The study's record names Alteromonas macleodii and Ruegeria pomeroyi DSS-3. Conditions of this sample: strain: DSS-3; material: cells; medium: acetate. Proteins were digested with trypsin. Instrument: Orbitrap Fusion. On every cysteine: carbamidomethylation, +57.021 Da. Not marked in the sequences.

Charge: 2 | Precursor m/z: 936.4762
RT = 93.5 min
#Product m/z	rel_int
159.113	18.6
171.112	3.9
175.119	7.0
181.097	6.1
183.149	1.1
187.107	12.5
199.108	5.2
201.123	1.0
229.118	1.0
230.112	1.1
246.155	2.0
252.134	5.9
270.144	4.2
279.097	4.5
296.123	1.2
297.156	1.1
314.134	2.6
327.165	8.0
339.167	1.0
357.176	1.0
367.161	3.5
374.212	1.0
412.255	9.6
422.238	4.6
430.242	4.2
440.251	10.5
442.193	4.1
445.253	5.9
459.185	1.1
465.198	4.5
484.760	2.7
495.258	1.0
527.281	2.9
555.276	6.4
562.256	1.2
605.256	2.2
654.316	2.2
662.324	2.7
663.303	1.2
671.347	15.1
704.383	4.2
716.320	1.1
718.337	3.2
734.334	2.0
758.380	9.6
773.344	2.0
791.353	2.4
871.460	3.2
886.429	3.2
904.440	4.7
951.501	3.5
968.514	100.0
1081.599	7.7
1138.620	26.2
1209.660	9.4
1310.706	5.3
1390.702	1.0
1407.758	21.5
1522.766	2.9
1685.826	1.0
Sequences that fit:
1. SVYDPTAGLPLSPEAQAR (confidence 99%)
Modifications: none | Formula: C82H130N22O28 | Precursor error: -2.5 ppm | Matched intensity: 85% | Backbone bonds with an ion: 14 of 17 | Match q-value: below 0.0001 | Source protein: Glycosyl transferase family 28 C-terminal domain-containing protein (SPO0555, Q5LVY9) | Precursor neutral mass: 1870.938 Da | Order taken from the database: S1-V2, Y3-D4, P13-E14
Fragment matches: 968.51 -> y9 | 1138.62 -> y11 | 1407.76 -> y14 | 159.11 -> a2 | 671.35 -> y6 | 187.11 -> b2 | 440.25 -> int(PTAGL) | 758.38 -> y7 | 1209.66 -> y12 | 327.17 -> int(PTAG) | 1081.60 -> y10 | 175.12 -> y1 | 181.10 -> int(PT-H2O) | 445.25 -> y4 | 252.13 -> int(PTA-H2O) | 1310.71 -> y13 | 199.11 -> int(PT) | 904.44 -> b9 | 465.20 -> b4 | 279.10 -> int(YD) | 704.38 -> y14 2+ | 270.14 -> int(PTA) | 171.11 -> int(GL) | 871.46 -> y8 | 886.43 -> b9-H2O | 484.76 -> y9 2+ | 314.13 -> int(DPT) | 791.35 -> b8 | 654.32 -> y6-NH3 | 773.34 -> b8-H2O | 734.33 -> b7 | 246.16 -> y2 | 663.30 -> b6 | 296.12 -> int(DPT-H2O) | 562.26 -> b5 | 716.32 -> b7-H2O | 230.11 -> int(TAG) | 201.12 -> int(LS) | 374.21 -> y3